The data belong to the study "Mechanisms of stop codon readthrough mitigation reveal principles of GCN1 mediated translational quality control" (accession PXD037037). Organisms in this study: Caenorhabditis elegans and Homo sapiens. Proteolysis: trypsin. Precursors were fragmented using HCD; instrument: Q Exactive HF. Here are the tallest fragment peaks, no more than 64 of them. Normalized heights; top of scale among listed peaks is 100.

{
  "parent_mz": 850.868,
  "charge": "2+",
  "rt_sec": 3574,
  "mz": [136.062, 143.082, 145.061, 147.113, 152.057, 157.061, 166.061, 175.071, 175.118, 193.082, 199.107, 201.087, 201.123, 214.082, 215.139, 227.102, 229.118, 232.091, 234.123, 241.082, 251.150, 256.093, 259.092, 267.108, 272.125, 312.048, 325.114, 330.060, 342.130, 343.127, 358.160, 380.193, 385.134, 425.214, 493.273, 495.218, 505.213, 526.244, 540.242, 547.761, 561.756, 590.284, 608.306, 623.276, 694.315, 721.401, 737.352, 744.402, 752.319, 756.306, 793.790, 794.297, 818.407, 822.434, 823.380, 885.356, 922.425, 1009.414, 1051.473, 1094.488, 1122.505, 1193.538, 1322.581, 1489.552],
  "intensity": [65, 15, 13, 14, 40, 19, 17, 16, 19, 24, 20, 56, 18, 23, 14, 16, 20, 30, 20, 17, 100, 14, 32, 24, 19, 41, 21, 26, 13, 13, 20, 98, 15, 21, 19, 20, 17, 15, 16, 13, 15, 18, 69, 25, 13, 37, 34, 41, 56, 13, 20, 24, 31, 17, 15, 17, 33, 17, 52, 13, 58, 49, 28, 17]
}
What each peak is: 193.082: y2 +SS, 229.118: b2 +ID, 358.160: b3 +E, 623.276: b6 +AGH, 752.319: b7 +E, 922.425: b9 +VA, 1051.473: b10 +E, 1122.505: b11 +A, 561.756: b11++, 1193.538: b12 +A, 1322.581: b13 +E, 175.071: y2-H2O, 232.091: y3-H2O, 201.123: a2, 272.125: internal-AEA
Peptide: IDEAGHEVAEAAEEGSS
Chance of being right: 99%
PTMs: none
Formula: C68H105N19O32
Monoisotopic mass: 1699.7173 Da
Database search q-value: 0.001
Source protein: Dauer Up-Regulated (dur-1, H9G2U4)
Residues: 376-392
Order taken from the database: I1-D2, A4-H6, V8-A9, E14-G15